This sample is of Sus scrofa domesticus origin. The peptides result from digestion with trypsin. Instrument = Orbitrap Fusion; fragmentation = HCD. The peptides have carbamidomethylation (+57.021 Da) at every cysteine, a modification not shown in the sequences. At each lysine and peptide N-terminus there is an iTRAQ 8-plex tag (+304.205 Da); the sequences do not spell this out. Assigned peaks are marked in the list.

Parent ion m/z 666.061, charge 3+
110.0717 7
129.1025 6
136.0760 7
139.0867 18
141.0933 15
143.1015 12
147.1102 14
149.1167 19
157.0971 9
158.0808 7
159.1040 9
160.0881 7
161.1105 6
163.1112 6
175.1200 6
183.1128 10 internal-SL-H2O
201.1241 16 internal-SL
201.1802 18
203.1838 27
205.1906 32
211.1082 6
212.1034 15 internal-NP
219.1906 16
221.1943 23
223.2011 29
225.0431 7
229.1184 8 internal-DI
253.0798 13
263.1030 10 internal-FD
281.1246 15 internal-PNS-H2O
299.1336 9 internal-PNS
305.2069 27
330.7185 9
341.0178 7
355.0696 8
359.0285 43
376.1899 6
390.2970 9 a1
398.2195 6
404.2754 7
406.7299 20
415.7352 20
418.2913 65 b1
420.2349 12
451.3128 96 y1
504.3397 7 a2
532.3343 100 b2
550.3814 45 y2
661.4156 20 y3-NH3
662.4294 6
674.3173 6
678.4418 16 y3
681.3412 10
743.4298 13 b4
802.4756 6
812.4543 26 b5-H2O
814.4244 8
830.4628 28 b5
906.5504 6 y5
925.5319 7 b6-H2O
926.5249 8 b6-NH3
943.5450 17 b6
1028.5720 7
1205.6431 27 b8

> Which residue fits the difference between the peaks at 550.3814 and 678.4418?
The separation is 128.0604, consistent with glutamine (Q) at residue mass 128.0586.

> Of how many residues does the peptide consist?
The peptide has 12 residues.

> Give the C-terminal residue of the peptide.
Lysine [K].

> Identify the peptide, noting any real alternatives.
INPNSLFDIQVK
ID confidence: almost certain, 99%

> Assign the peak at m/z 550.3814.
Ion: y2. m/z: 550.3814. Corresponds to the last 2 residues (VK), charge 1+.

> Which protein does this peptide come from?
Alpha-1,4 glucan phosphorylase (A0A8D2C2H4), residues 1085 to 1096 (other genes whose proteins hold it: 10).